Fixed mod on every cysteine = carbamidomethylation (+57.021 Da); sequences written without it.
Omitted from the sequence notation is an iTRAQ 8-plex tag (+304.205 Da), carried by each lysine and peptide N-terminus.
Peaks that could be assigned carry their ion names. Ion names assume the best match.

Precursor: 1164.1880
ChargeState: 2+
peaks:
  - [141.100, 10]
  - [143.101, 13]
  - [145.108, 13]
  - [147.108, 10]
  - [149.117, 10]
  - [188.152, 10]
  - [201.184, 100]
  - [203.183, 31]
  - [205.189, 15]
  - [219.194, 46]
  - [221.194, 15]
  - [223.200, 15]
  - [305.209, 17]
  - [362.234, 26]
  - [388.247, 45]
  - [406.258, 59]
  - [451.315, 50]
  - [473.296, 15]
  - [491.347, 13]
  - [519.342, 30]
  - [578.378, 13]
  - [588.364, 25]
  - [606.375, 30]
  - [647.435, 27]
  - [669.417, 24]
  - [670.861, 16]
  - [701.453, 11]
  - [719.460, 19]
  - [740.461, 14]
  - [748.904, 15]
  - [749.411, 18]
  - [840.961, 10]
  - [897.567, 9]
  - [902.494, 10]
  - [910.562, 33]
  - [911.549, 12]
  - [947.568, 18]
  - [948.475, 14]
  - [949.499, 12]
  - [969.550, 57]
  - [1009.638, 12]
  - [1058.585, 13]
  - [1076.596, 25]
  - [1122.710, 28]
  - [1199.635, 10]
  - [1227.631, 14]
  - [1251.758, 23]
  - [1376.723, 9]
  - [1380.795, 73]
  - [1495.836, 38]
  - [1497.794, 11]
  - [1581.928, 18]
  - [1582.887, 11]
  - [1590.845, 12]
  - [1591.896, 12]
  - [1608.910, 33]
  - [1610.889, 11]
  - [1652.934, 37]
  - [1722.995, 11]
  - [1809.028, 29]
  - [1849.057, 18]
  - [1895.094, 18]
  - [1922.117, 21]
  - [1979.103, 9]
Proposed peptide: unassigned
Precursor neutral mass: 2326.361 Da

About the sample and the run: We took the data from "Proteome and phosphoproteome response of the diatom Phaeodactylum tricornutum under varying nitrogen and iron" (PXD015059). The sample was obtained from Phaeodactylum tricornutum. Sample details: material: cells. Proteins were digested with trypsin. Instrument | LTQ Orbitrap Velos.